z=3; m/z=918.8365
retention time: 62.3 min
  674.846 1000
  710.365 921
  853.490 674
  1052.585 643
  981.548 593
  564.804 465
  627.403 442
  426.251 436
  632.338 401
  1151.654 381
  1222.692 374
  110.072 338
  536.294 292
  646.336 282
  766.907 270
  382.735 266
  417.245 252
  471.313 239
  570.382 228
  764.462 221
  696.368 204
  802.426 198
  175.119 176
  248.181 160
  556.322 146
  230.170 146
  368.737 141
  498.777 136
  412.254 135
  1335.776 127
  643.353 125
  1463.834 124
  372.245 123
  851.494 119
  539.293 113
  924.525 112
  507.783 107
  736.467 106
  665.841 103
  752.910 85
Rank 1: [+229.1629]-AAVVGHSYGGYGALAVAGAPLSPVNAR
Reliability: 0.99
Runners-up: none
Chemical formula: C121[13C]4H197N34[15N]O35; Monoisotopic mass: 2753.4816 Da; Error: +2.2 ppm; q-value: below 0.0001; From protein: DUF1400 domain-containing protein (Synpcc7942_0391, Q31R96); Location: 323-349; Precursor neutral mass: 2753.488 Da; Residues whose order the peaks leave open: A1-A2, P20-L21, P23-A26
Fragment matches: 175.119: y1 | 556.322: y5 | 643.353: y6 | 853.490: y8 | 924.525: y9 | 981.548: y10 | 1052.585: y11 | 1151.654: y12 | 1222.692: y13 | 1335.776: y14 | 1463.834: y16 | 372.245: b2 | 471.313: b3 | 570.382: b4 | 627.403: b5 | 764.462: b6 | 382.735: b6++ | 851.494: b7 | 426.251: b7++ | 507.783: b8++ | 536.294: b9++ | 564.804: b10++ | 646.336: b11++ | 674.846: b12++ | 710.365: b13++ | 766.907: b14++ | 802.426: b15++ | 539.293: y5-NH3 | 417.245: b7-H2O++ | 498.777: b8-H2O++ | 665.841: b12-H2O++ | 736.467: a6 | 110.072: H immonium | 230.170: whole tag

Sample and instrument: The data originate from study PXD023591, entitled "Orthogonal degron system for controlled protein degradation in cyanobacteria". Biological source: Synechococcus elongatus PCC 7942 = FACHB-805. The proteins had been digested by trypsin.